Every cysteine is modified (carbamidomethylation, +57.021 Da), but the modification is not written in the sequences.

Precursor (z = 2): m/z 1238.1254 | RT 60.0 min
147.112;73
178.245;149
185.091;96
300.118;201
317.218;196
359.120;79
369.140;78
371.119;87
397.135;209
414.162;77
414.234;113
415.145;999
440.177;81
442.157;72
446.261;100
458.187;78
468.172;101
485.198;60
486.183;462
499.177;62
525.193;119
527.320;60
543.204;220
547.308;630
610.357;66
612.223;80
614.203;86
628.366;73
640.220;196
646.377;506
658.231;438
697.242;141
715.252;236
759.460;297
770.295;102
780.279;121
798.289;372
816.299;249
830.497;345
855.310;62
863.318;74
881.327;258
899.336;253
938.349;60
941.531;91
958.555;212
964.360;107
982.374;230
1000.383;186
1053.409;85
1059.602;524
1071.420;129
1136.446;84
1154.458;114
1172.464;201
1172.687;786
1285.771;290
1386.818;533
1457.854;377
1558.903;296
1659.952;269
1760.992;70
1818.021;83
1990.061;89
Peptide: (+26.02)-TGDDAGDGTTTATILTQAIVTEGLK
Confidence in the match: high
Precursor mass error: -1.0 ppm
Matched intensity: 83%
Bonds covered: 22 of 24
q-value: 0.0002
Neutral mass: 2474.236 Da
Order taken from the database: T1-G2, G23-L24
Annotation:
147.112: y1
185.091: b2
300.118: b3
317.218: y3
359.120: int(GDDA)
397.135: b4-H2O
414.234: int(LTQA)
415.145: b4
446.261: y4
458.187: a5
468.172: b5-H2O
486.183: b5
525.193: b6-H2O
543.204: b6
547.308: y5
628.366: y6-H2O
640.220: b7-H2O
646.377: y6
658.231: b7
697.242: b8-H2O
715.252: b8
759.460: y7
798.289: b9-H2O
816.299: b9
830.497: y8
899.336: b10-H2O
941.531: y9-NH3
958.555: y9
1000.383: b11-H2O
1059.602: y10
1071.420: b12-H2O
1172.464: b13-H2O
1172.687: y11
1285.771: y12
1386.818: y13
1457.854: y14
1558.903: y15
1659.952: y16
1760.992: y17
1818.021: y18
1990.061: y20

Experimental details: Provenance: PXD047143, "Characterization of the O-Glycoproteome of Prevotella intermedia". Sample source (organism): Prevotella intermedia ATCC 25611 = DSM 20706. The proteins had been digested by trypsin. Instrument = Orbitrap Fusion Lumos.